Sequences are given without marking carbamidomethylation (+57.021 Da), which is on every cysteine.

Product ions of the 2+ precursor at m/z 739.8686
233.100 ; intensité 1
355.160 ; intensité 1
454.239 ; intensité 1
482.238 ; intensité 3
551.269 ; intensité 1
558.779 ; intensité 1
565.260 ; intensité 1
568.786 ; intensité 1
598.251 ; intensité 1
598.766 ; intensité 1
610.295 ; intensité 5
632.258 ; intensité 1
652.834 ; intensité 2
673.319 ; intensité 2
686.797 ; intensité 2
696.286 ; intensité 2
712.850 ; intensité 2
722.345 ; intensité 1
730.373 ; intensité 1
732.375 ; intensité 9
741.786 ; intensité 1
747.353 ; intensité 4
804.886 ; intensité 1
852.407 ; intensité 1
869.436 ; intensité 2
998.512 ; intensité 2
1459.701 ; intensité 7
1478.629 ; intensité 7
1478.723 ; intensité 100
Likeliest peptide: SSGIHQHGILNCR - likely, 80%
Measured neutral mass: 1477.723 Da
Peak assignments: 454.239 [a5], 482.238 [b5], 610.295 [b6], 652.834 [y11^2+], 732.375 [y6], 747.353 [b7], 852.407 [y7-NH3], 869.436 [y7], 1478.723 [prec]

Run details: Origin (species): Akkermansia muciniphila ATCC BAA-835. Recorded for this sample: strain: ATCC BAA-835; treatment: monoculture; medium: BHI base medium; material: cell pellet; time: 24 h. Enzyme: trypsin. Run on timsTOF Pro.